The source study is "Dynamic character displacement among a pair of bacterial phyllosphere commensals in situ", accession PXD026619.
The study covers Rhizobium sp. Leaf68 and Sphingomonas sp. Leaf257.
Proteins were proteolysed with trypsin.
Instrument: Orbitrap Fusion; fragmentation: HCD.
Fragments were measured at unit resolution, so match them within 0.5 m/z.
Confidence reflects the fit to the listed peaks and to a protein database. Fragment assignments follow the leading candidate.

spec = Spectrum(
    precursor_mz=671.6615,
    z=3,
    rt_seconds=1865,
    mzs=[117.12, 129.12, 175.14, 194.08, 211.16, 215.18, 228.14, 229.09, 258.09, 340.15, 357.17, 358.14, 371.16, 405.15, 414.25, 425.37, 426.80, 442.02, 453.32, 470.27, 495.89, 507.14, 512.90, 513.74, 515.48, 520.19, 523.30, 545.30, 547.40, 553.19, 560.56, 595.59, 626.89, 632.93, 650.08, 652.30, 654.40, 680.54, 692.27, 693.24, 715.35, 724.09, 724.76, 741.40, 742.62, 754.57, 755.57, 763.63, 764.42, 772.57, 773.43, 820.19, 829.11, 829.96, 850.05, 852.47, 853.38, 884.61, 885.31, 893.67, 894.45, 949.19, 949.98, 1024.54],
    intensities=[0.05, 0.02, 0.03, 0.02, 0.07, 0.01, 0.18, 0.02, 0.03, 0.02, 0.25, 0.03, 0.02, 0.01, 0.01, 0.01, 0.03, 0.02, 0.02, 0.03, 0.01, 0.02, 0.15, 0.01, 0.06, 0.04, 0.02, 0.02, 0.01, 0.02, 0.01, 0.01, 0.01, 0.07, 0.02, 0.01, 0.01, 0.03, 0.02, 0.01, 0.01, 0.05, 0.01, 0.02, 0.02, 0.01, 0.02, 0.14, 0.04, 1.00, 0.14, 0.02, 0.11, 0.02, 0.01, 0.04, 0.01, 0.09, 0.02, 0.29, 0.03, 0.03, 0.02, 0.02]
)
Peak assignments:
175.14,y1
211.16,b2-NH3
228.14,b2
340.15,b3-NH3
357.17,b3
358.14,b3 13C
426.80,y6^2+
470.27,b4
512.90,y8^2+
680.54,y11^2+
724.09,y12^2+
763.63,y13-H2O^2+
772.57,y13^2+
829.11,y14^2+
852.47,y6
853.38,y6 13C
884.61,y15-H2O^2+
893.67,y15^2+
1024.54,y8
Suggested sequence: VQEIPSGYDGDKYRTER
Est. probability: 99%
Could also be: none found
Monoisotopic mass: 2011.9599 Da
Mass error: +1.4 ppm
Matched intensity: 71%
Bond coverage: 8 of 16
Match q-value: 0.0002
Measured neutral mass: 2011.963 Da